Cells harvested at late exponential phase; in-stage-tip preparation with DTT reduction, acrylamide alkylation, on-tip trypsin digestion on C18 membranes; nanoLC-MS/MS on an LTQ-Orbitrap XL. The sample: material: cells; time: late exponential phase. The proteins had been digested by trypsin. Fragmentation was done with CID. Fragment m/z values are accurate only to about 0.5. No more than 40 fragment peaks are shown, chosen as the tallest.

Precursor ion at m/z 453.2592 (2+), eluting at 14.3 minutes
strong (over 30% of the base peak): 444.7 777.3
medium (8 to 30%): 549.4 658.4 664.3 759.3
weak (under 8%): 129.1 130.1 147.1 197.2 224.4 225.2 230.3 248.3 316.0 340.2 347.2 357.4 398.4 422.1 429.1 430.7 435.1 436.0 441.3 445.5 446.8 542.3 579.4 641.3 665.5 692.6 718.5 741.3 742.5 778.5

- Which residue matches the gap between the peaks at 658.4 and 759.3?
  Gap 100.9: threonine (T), residue mass 101.0.

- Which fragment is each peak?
  129.1 y1-H2O, 147.1 y1, 225.2 b2-NH3, 248.3 y2, 357.4 b3, 444.7 p-H2O^2, 549.4 y5, 641.3 b6-NH3, 658.4 b6, 664.3 y6, 759.3 b7, 777.3 y7, 778.5 y7 13C

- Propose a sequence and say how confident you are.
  {"KLDMAVTK": 0.99}

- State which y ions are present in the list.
  y1, y2, y5, y6 and y7.

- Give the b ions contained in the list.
  b3, b6 and b7.

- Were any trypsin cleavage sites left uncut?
  1 altogether: after K1.

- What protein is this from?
  Small ribosomal subunit protein bS20 (rpsT, A0A4P9CCE3), residues 57 to 64.